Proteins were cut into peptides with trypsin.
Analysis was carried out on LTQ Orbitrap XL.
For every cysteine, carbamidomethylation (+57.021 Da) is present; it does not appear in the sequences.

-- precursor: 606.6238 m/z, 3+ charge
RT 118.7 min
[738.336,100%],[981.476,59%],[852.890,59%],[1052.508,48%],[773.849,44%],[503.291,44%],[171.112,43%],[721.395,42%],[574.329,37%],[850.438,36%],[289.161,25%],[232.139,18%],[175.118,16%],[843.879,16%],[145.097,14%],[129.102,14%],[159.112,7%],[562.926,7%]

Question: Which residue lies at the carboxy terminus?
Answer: R, that is, arginine.

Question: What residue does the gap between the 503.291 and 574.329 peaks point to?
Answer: Gap 71.038: alanine (A), residue mass 71.037.

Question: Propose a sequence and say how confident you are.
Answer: IGTAGGN(deam)GHAMEFAGSAIR - probable

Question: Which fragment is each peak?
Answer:
m/z 171.11: b2
m/z 175.12: y1
m/z 503.29: y5
m/z 574.33: y6
m/z 721.40: y7
m/z 738.34: y15²⁺
m/z 773.85: y16²⁺
m/z 843.88: y18-H2O²⁺
m/z 850.44: y8
m/z 852.89: y18²⁺
m/z 981.48: y9
m/z 1052.51: y10